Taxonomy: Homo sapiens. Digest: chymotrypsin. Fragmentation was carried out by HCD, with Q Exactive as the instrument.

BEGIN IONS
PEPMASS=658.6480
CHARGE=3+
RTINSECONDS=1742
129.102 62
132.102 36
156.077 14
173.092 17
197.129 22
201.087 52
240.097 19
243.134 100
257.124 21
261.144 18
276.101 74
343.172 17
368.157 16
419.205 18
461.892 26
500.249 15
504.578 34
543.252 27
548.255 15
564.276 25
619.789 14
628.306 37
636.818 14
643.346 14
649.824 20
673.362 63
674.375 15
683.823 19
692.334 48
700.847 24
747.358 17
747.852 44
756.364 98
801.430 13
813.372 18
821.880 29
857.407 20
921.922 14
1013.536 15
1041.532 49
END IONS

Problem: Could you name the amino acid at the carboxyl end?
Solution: L/I = leucine or isoleucine.

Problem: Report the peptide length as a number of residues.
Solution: 17 residues long.

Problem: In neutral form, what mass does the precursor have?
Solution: The calculation (m/z − 1.00728) × 3 returns 1972.922 Da.

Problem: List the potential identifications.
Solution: {"RADAEKAQEQQQQMAEL": "very high, 99%"}

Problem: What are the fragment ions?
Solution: 243.134 (y2-H2O) | 756.364 (b13^2) | 201.087 (internal AE) | 692.334 (b12^2) | 747.852 (b13-NH3^2) | 628.306 (b11^2) | 132.102 (y1) | 821.880 (b14^2) | 543.252 (b5) | 564.276 (b10^2) | 257.124 (internal QQ) | 857.407 (b15^2) | 683.823 (b12-NH3^2) | 813.372 (b14-NH3^2) | 261.144 (y2) | 747.358 (b13-H2O^2) | 173.092 (internal AE-CO) | 343.172 (b3) | 500.249 (b9^2) | 921.922 (b16^2) | 619.789 (b11-NH3^2)